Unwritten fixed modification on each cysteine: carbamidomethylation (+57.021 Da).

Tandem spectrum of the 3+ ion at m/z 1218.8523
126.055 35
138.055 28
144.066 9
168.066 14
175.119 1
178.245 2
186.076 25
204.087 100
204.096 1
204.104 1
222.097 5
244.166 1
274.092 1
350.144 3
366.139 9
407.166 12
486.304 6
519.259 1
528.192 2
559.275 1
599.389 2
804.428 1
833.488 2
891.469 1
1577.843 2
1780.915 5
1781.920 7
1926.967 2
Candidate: MIENGSLSFLPTLR with an N-glycan of about 2076 Da, composition not settled, taking the precursor as the M+1 isotope peak (0.90)
Precursor neutral mass: 3653.535 Da
Ion assignments:
175.119 y1
486.304 y4
599.389 y5
833.488 y7
138.055 oxonium HexNAc fragment
144.066 oxonium HexNAc fragment
168.066 oxonium HexNAc-2H2O
186.076 oxonium HexNAc-H2O
204.087 oxonium HexNAc
274.092 oxonium NeuAc-H2O
366.139 oxonium HexHexNAc
528.192 oxonium Hex2HexNAc
1577.843 Y0
1780.915 Y1
1781.920 Y1 iso1

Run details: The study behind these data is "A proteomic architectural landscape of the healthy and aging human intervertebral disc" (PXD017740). Material from Homo sapiens was analysed. Protease for the digest: trypsin. Spectra were acquired by HCD fragmentation; the instrument was Orbitrap Fusion Lumos.